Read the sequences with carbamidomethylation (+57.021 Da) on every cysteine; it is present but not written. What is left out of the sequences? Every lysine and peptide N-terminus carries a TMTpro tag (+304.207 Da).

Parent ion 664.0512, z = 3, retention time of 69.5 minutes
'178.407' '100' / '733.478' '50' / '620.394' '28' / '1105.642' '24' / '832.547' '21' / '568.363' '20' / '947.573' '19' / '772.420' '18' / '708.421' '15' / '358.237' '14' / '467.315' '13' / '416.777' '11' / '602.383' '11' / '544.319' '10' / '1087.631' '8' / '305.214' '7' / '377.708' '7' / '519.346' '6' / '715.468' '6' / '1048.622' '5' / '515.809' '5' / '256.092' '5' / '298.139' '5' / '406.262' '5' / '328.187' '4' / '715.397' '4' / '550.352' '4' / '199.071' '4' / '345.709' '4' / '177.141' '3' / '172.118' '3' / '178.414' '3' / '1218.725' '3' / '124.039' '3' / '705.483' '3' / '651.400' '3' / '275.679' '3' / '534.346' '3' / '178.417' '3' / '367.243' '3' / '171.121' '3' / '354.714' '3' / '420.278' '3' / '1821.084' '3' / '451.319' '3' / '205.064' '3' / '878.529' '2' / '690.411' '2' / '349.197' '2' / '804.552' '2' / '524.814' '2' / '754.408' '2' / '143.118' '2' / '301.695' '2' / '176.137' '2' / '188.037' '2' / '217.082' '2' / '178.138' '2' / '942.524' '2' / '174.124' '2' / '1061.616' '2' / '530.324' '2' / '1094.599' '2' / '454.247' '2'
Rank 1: TLTIVDTGIGM(diox)TK
Chance of being right: 45%
Also possible: TLTLVDTGIGM(diox)TK, 45%
I/L variants: identical fragment masses.
Observed mass: 1989.132 Da
Assignments, assuming the first:
451.319: y1
715.397: y3
772.420: y4
942.524: y6
406.262: b1
519.346: b2
620.394: b3
733.478: b4
832.547: b5
947.573: b6
1048.622: b7
1105.642: b8
1218.725: b9
349.197: y3-H2O^2+
754.408: y4-H2O
377.708: y4-H2O^2+
602.383: b3-H2O
715.468: b4-H2O
1087.631: b8-H2O
705.483: a4
804.552: a5
199.071: internal DT-H2O
217.082: internal DT
328.187: internal IVD
305.214: whole tag

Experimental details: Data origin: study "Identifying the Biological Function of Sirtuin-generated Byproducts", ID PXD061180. Source species: Homo sapiens. Sample conditions: strain: HCT116; material: cell lysate; extract: soluble fraction after 48-58 °C heat gradient; multiplexed treatments: water control, O-acetyl-ADP-ribose, ADP-ribose, nicotinamide, NAD, AMP (1 mM each). Cleavage enzyme: trypsin. MS instrument: Orbitrap Fusion Lumos | fragmentation: HCD.